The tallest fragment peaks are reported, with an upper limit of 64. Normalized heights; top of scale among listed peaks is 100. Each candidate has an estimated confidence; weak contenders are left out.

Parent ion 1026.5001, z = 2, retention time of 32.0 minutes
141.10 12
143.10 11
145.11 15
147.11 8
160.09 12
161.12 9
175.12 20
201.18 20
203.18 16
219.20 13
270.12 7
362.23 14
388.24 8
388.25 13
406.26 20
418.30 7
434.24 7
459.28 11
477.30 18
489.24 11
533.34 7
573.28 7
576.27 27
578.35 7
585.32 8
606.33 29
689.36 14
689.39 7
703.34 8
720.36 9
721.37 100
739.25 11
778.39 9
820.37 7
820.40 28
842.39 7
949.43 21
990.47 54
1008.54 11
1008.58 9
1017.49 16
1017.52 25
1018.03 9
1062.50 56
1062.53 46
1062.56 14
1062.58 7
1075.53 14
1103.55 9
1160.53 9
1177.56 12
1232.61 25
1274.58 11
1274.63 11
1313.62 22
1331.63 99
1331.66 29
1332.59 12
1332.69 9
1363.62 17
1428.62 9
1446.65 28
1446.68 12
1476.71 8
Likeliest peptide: [iTRAQ8plex]-TAEDGPDLEMLSGQER
ID confidence: good, 90%
Alternative assignments: n/a
Modified residues: an iTRAQ 8-plex tag on the N-terminus; Molecular formula: C77[13C]7H138N23[15N]O33S; Calculated mass: 2050.9784 Da; Backbone bonds with an ion: 13 of 15; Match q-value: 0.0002; Source protein: Peptidyl-prolyl cis-trans isomerase FKBP8 (Fkbp8, O35465); Residues: 192-207; Taxon: Mus musculus; Neutral mass: 2050.986 Da; Stretches of unproven order: G13-E15
Matched peaks:
721.37 → b4
1331.63 → y12
990.47 → b7
1062.53 → y9
606.33 → b3
1446.65 → y13
820.40 → y7
576.27 → y5
1232.61 → b9
1313.62 → y12-H2O
949.43 → y8
175.12 → y1
406.26 → b1
477.30 → b2
1363.62 → b10
1017.49 → parent-H2O++
689.36 → y6
1177.56 → y10
489.24 → y4
459.28 → b2-H2O
1428.62 → y13-H2O
778.39 → b5
1103.55 → b8
1160.53 → y10-NH3
1476.71 → b11
578.35 → a3

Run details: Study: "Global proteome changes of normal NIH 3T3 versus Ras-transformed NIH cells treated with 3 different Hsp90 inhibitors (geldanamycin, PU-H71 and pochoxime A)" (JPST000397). Sampled organism(s): Mus musculus. Recorded for this sample: material: cultured fibroblast cells; time: 24 h treatment; medium: DMEM with 10% fetal bovine serum; mixed in run: normal NIH-3T3 and Ras-transformed NIH-3T3 cells treated with vehicle (DMSO), geldanamycin, PU-H71 or pochoxime A. The protease here was trypsin. Note that the instrument was TripleTOF 5600.